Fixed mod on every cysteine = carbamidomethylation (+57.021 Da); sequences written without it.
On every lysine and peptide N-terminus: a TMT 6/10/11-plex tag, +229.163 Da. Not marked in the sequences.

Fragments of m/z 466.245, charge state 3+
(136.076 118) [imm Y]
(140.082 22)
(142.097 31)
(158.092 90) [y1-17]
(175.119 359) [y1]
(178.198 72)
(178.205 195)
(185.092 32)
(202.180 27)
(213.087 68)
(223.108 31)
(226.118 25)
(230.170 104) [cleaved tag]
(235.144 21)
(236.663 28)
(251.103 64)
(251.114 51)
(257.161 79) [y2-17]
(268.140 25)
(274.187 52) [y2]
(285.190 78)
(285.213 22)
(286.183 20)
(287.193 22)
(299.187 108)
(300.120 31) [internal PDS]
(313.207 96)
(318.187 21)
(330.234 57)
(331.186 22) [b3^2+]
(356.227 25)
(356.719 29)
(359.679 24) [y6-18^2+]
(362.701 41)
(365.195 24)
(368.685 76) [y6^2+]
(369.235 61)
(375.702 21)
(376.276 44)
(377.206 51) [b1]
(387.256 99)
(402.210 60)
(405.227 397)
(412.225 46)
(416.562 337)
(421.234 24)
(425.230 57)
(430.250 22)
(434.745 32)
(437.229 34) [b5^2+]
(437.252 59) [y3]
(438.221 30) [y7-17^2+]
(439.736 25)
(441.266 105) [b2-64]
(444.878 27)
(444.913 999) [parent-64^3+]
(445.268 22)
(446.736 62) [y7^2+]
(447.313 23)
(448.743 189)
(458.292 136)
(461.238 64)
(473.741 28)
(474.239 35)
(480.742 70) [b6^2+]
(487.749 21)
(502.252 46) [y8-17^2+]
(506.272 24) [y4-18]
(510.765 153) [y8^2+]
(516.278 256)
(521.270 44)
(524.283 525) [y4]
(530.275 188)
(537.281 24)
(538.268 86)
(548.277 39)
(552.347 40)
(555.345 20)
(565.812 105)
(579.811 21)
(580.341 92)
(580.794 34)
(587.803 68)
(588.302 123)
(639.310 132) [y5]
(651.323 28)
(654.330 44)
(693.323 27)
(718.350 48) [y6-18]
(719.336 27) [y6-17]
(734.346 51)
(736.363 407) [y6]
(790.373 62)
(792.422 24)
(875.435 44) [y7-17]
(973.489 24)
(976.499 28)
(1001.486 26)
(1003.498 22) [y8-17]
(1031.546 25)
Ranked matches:
1. M[Oxidation]QRPDSYVR (near certain, 99%)
Modifications: oxidation on M1
Monoisotopic mass: 1395.7132 Da
Backbone bonds with an ion: 8 of 8
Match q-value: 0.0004
Protein: (Lyso)-N-acylphosphatidylethanolamine lipase (Abhd4, Q8VD66)
Location: 303-311
Measured neutral mass: 1395.713 Da

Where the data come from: Organism of origin: Mus musculus. Recorded for this sample: run type: fraction series; material: liver; genotype: Hlcs floxed; time: 24 h fasted; tmt mix: eGFP-injected control and iCre-injected Hlcs liver knockout; fraction: 9. Proteins were cut into peptides with trypsin. Spectra from Orbitrap Fusion Lumos, fragmentation method HCD.